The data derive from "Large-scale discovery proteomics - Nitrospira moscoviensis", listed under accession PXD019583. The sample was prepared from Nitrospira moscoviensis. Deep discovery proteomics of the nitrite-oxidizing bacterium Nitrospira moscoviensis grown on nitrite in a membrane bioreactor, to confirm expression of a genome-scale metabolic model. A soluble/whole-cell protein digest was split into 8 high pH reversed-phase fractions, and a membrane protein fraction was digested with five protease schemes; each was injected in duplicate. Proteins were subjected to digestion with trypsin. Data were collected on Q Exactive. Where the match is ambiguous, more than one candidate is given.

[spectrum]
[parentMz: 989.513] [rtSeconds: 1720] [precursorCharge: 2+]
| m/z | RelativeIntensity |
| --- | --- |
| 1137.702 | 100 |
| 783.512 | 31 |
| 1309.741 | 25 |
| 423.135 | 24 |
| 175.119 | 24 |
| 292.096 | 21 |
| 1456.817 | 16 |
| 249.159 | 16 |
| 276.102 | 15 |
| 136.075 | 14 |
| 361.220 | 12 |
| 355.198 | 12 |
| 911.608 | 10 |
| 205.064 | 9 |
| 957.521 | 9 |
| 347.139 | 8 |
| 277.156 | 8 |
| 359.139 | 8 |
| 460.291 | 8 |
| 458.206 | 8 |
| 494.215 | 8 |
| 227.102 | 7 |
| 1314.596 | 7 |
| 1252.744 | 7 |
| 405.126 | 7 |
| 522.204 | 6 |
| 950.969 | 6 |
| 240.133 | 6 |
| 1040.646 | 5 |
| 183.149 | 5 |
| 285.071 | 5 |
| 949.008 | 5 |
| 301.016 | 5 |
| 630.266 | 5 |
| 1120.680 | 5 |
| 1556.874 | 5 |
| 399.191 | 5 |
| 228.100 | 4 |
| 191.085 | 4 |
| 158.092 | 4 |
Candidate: SM[Oxidation]GMVFGDPEKPLLVSVR, probability 0.55 or SMGM[Oxidation]VFGDPEKPLLVSVR, probability 0.40
The site of the modification is ambiguous.
Species: Nitrospira moscoviensis | Observed mass: 1977.011 Da
Explained peaks, assuming the first:
158.092 y1-17
175.119 y1
205.064 internal-M[Oxidation]G
227.102 internal-PE
228.100 b3-64
292.096 b3
355.198 internal-PEK
359.139 b4-64
361.220 y3
405.126 b4-18
423.135 b4
458.206 b5-64
460.291 y4
494.215 a5
522.204 b5
783.512 y7
911.608 y8
1040.646 y9
1120.680 y10-17
1137.702 y10
1252.744 y11
1309.741 y12
1456.817 y13